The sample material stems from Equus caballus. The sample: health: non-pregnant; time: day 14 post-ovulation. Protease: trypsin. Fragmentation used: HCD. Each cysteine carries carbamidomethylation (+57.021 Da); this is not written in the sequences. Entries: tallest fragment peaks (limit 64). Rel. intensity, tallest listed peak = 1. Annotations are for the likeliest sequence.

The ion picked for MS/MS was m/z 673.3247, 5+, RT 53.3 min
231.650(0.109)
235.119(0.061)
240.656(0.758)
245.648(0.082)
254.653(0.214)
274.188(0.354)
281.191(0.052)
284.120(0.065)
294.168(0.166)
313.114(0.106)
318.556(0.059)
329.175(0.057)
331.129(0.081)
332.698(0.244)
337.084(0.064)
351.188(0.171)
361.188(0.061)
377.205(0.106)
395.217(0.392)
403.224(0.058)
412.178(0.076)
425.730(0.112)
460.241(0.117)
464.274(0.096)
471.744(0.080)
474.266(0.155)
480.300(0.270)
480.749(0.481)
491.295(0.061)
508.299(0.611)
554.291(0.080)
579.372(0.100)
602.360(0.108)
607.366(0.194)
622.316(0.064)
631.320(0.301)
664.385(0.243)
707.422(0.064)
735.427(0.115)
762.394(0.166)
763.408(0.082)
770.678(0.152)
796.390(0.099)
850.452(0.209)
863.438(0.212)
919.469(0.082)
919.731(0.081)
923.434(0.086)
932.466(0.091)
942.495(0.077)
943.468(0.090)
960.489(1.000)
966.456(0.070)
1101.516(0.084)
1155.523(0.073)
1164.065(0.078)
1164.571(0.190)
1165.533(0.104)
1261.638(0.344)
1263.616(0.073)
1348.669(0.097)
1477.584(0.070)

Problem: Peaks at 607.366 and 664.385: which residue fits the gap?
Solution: The observed gap, 57.019, agrees with the residue mass of glycine (G), 57.021.

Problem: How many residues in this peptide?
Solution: It has 29 residues.

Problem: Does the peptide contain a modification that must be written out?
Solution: No, nothing to report.

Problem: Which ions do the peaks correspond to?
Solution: 274.188 y2 +VR | 474.266 y4 +AE | 602.360 y5 +K | 762.394 y6 +C | 863.438 y7 +T | 960.489 y8 +P | 480.749 y8(2+) | 554.291 y9(2+) +F | 1164.571 y10 +G | 1261.638 y11 +P | 631.320 y11(2+) | 1348.669 y12 +S | 796.390 y14(2+) +GW | 294.168 b2 +RH | 395.217 b3 +T | 508.299 b4 +I | 254.653 b4(2+) | 607.366 b5 +V | 664.385 b6 +G | 332.698 b6(2+) | 735.427 b7 +A | 850.452 b8 +D | 425.730 b8(2+) | 943.468 y8-NH3 | 471.744 y8-H2O(2+) | 622.316 y11-H2O(2+) | 1155.523 y19-NH3(2+) | 377.205 b3-H2O | 245.648 b4-H2O(2+) | 919.469 b9-H2O | 460.241 b9-H2O(2+) | 480.300 a4 | 579.372 a5

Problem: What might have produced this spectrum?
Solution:
1) RHTIVGADSVQCYHFGWSPGFPTCKAEVR (secure)

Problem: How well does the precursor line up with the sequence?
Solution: Calculated m/z: 673.3247; error: -0.1 ppm.

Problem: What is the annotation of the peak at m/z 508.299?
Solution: Peak m/z 508.299 -> b4: the first 4 residues (RHTI), charge 1+.